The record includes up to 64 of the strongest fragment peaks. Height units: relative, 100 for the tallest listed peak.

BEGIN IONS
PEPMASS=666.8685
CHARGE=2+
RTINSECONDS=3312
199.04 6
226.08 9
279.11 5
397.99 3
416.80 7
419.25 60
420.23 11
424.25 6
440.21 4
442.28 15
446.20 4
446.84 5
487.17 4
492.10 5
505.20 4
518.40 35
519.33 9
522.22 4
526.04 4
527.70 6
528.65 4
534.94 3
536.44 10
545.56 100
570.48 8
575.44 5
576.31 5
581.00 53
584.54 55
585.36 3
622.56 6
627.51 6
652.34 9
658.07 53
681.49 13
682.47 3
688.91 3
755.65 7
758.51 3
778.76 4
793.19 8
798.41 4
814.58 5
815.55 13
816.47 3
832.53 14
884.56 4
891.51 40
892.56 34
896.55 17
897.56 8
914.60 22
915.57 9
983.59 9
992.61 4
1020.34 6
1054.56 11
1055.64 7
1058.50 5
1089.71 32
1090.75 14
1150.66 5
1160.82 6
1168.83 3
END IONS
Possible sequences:
1. ATAPTPLYVPFR (0.99)
PTMs: none; Formula: C64H97N15O16; Calculated monoisotopic mass: 1331.7238 Da; Precursor error: -1.0 ppm; Bond coverage: 8 of 11; Precursor neutral mass: 1331.722 Da; Order not shown by the fragments: A1-T2, P10-R12
Ion assignments:
545.56 y9++
419.25 y3
658.07 precursor-H2O++
581.00 y10++
891.51 y7
518.40 y4
1089.71 y9
914.60 b9
896.55 b9-H2O
442.28 b5
1090.75 y9 isotope
681.49 y5
815.55 b8
420.23 y3 isotope
536.44 y9-H2O++
226.08 b3-H2O
652.34 b7
519.33 y4 isotope
915.57 b9 isotope
983.59 a10
897.56 b9-H2O isotope
424.25 b5-H2O
1160.82 y10
992.61 y8
397.99 y6++
816.47 b8 isotope
682.47 y5 isotope

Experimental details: The origin of the sample is Cutibacterium granulosum DSM 20700. enzyme=trypsin. The mass spectrometer used was Orbitrap Fusion Lumos, with CID as the fragmentation method. MS2 resolution: low (0.5 m/z tolerance).